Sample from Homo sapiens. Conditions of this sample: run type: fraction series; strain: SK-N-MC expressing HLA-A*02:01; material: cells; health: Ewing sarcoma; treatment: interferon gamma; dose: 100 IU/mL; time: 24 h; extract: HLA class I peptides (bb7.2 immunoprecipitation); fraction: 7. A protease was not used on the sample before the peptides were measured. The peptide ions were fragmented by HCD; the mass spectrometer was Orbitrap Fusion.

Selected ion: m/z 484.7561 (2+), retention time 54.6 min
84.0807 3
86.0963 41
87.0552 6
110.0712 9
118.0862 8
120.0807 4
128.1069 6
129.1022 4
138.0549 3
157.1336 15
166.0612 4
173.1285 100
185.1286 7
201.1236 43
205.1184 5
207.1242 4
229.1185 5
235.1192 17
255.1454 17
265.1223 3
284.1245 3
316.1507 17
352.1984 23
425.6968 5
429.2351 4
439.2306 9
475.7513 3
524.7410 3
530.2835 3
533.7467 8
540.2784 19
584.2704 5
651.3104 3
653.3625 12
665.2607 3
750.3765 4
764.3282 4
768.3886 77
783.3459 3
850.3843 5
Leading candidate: SIDLTSPHV (prob. 99%)
Calculated mass: 967.4975 Da
Error: +0.2 ppm
Intensity explained: 80%
Taxon: Homo sapiens
Observed mass: 967.498 Da
Matched peaks: 173.13: a2 | 768.39: y7 | 201.12: b2 | 86.10: imm L/I | 352.20: y3 | 540.28: y5 | 255.15: y2 | 235.12: internal-PH | 316.15: b3 | 653.36: y6 | 110.07: imm H | 439.23: y4 | 118.09: y1 | 229.12: internal-ID | 429.24: b4 | 207.12: internal-PH-28 | 750.38: y7-18 | 530.28: b5 | 475.75: prec-18^2+